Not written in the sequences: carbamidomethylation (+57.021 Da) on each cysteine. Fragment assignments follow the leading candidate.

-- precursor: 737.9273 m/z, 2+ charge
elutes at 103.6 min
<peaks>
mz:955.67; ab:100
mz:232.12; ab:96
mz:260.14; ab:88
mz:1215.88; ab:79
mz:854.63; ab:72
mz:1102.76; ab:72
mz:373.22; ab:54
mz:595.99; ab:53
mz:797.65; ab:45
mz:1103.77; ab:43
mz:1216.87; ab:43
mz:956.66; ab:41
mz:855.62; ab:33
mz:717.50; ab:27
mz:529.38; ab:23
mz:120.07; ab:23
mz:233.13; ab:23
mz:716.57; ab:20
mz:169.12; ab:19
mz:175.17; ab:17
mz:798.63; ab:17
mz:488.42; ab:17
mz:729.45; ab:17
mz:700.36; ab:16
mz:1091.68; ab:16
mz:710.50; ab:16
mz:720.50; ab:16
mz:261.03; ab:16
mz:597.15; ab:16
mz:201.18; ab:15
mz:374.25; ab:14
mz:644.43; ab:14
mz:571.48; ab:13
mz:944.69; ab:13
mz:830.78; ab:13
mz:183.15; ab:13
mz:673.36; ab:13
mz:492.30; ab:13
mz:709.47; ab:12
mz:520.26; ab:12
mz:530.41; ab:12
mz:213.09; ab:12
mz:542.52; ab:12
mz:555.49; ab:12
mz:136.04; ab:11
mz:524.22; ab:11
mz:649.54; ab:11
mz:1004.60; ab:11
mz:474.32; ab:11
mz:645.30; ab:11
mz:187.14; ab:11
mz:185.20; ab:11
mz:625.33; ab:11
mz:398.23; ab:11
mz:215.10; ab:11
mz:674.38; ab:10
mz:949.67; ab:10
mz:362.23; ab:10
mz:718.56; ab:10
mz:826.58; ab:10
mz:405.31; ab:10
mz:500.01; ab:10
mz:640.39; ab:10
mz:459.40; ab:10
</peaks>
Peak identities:
  175.17 y1+
  488.42 y4+
  797.65 y7+
  854.63 y8+
  955.67 y9+
  1102.76 y10+
  1215.88 y11+
  260.14 b2+
  373.22 b3+
  520.26 b4+
  232.12 a2+
  492.30 a4+
  120.07 immonium F
  374.25 b3+ iso1
  798.63 y7+ iso1
  855.62 y8+ iso1
  956.66 y9+ iso1
  1103.77 y10+ iso1
  1216.87 y11+ iso1
Top hit: CVLFTGPLVSLLR
Reliability: 99%
Runners-up: none in contention
Monoisotopic mass: 1473.8378 Da; Explained intensity: 58%; Taxon: Toxoplasma gondii; Observed mass: 1473.840 Da; Residues the ladder does not order: C1-V2, P7-V9, S10-L12

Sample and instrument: The sample originates from Toxoplasma gondii. Isolated conoid preparation run on 12% Bis-Tris SDS-PAGE, lanes cut into three sections and pooled, in-gel trypsin digestion; 2 h gradient on C18 CSH nanocolumn, Orbitrap Eclipse OT-IT-HCD. For digestion, trypsin was used. Acquired on Orbitrap Eclipse. Fragment tolerance: 0.5 m/z.